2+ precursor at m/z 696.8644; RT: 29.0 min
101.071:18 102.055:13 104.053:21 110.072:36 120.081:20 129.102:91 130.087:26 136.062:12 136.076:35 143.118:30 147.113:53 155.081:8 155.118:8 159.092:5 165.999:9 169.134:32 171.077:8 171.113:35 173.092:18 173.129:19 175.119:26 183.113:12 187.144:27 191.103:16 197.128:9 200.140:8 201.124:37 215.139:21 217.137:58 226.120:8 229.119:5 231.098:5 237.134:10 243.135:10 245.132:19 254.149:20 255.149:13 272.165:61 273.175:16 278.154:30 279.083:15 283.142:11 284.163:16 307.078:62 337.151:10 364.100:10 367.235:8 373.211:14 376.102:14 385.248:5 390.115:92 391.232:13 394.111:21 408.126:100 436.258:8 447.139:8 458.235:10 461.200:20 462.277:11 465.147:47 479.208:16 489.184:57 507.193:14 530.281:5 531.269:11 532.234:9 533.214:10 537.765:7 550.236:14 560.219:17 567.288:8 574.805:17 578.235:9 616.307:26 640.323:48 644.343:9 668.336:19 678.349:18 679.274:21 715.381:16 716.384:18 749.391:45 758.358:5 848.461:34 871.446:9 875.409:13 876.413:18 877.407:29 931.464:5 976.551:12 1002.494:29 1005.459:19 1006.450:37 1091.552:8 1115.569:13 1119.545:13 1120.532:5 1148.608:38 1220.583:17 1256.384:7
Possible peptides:
#1 IMGDKVASEALMK 99%
Molecular formula: C59H105N15O19S2
Theoretical neutral mass: 1391.7153 Da
Matched intensity: 29%
Backbone bonds with an ion: 10 of 12
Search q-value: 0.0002
Protein match: Periostin (POSTN, Q15063)
Residues: 290-302
Taxon: Homo sapiens
Measured neutral mass: 1391.714 Da
Order not shown by the fragments: G3-D4, S8-E9
Assigned peaks:
| m/z | ion |
|---|---|
| 102.055 | E immonium |
| 104.053 | M immonium |
| 129.102 | y1-H2O |
| 130.087 | y1-NH3 |
| 147.113 | y1 |
| 217.137 | a2 |
| 245.132 | b2 |
| 278.154 | y2 |
| 391.232 | y3 |
| 462.277 | y4 |
| 574.805 | y11(2+) |
| 640.323 | y12(2+) |
| 644.343 | b6 |
| 678.349 | y6 |
| 715.381 | b7 |
| 749.391 | y7 |
| 848.461 | y8 |
| 931.464 | b9 |
| 976.551 | y9 |
| 1002.494 | b10 |
| 1115.569 | b11 |
| 1148.608 | y11 |

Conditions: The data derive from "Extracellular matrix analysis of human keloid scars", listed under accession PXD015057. The analysed material came from Homo sapiens. Recorded for this sample: material: dermis (de-epithelialized skin); extract: 0.5 M sodium chloride (loosely bound ECM fraction). The digesting enzyme was trypsin. The instrument used was Q Exactive.